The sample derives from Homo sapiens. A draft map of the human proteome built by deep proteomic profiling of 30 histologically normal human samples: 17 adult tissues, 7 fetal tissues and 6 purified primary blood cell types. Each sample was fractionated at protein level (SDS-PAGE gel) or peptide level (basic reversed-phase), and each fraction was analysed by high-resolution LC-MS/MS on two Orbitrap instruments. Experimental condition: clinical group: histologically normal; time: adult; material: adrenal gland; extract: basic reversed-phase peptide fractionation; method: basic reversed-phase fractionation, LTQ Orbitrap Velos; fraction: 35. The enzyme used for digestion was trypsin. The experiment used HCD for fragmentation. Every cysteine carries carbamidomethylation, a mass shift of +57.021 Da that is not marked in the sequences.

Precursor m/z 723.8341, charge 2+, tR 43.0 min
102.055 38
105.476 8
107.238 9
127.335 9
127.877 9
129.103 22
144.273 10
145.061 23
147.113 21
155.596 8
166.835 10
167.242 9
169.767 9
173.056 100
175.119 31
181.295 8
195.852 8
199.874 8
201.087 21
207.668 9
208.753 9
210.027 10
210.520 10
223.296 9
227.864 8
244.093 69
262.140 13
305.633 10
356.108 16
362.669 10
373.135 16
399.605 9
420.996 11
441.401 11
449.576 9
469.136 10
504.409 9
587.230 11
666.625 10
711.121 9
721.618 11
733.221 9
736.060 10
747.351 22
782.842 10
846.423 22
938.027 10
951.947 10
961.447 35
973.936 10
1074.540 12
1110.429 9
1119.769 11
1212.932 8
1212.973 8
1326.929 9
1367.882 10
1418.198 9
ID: [Carbamyl]-EAELDVNEELDK
Probability: 99%
Molecular formula: C59H95N15O27 | Calculated monoisotopic mass: 1445.6522 Da | Bond coverage: 8 of 11 | Organism: Homo sapiens | Order not shown by the fragments: N7-L10
What each peak is: E immonium = 102.055; y1-H2O = 129.103; a1 = 145.061; y1 = 147.113; b1 = 173.056; b2 = 244.093; y2 = 262.140; b3 = 373.135; y6 = 747.351; y7 = 846.423; y8 = 961.447; y9 = 1074.540